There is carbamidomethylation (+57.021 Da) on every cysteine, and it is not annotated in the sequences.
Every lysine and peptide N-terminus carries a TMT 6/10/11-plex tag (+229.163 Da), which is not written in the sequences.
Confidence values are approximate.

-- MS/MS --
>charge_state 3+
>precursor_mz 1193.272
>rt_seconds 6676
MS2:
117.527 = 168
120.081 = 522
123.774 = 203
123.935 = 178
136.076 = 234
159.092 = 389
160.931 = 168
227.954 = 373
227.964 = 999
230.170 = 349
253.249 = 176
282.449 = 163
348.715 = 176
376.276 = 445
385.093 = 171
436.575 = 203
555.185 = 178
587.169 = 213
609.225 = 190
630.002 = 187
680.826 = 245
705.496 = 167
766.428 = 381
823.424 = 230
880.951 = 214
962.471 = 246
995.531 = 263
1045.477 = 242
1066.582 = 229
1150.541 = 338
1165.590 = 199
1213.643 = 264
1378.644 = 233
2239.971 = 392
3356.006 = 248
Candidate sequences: {"LQFDNDMGIDFVLNNGGWVFATQNFEK": "90%"}
PTMs: only the fixed ones
Share of listed intensity explained: 38%
Backbone bonds with an ion: 8 of 26
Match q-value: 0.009
Measured neutral mass: 3576.794 Da
Marked peaks:
mz,ion
120.081,imm F
159.092,imm W
230.170,whole tag
376.276,y1
766.428,y4
962.471,b6
995.531,y6
1066.582,y7
1150.541,b8
1213.643,y8
1378.644,b10

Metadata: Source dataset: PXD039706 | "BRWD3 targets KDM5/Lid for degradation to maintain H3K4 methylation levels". Taxonomy: Drosophila melanogaster. Sample conditions: material: embryos; time: 18-24 h after egg laying; extract: anti-HA immunoprecipitation; mixed conditions: BRWD3-HA IP and Oregon-R control IP, 3 replicates each. The peptides come from proteins digested with trypsin. Which instrument and fragmentation? Orbitrap Fusion and HCD.